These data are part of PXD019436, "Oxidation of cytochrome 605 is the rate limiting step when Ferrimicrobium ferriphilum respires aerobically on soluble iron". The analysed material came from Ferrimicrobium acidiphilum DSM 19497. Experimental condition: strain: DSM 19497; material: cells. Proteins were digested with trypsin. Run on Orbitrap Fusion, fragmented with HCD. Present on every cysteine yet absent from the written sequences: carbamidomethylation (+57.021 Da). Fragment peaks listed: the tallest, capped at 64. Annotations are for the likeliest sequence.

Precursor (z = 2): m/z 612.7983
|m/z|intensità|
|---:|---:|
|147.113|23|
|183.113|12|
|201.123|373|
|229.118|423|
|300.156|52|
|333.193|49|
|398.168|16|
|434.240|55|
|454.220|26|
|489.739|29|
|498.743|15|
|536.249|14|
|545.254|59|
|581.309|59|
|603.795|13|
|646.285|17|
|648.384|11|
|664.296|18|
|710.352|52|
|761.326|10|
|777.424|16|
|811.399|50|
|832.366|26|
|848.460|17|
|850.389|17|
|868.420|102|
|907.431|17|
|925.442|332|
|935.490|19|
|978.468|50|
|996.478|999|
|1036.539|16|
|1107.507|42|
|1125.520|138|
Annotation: 147.11 = y1 +K | 333.19 = y2 +W | 434.24 = y3 +T | 581.31 = y4 +F | 710.35 = y5 +E | 811.40 = y6 +T | 868.42 = y7 +G | 925.44 = y8 +G | 996.48 = y9 +A | 498.74 = y9++ | 1125.52 = y10 +E | 229.12 = b2 +VE | 300.16 = b3 +A | 907.43 = y8-H2O | 454.22 = y8-H2O++ | 978.47 = y9-H2O | 489.74 = y9-H2O++ | 1107.51 = y10-H2O | 201.12 = a2 | 603.80 = prec-H2O++
Best match: VEAGGTEFTWK - 0.99
Modifications: none; Theoretical neutral mass: 1223.5823 Da; Precursor mass error: -0.2 ppm; Share of listed intensity explained: 91%; Organism: Ferrimicrobium acidiphilum; Precursor neutral mass: 1223.582 Da; Cleavage: one end was not made by the enzyme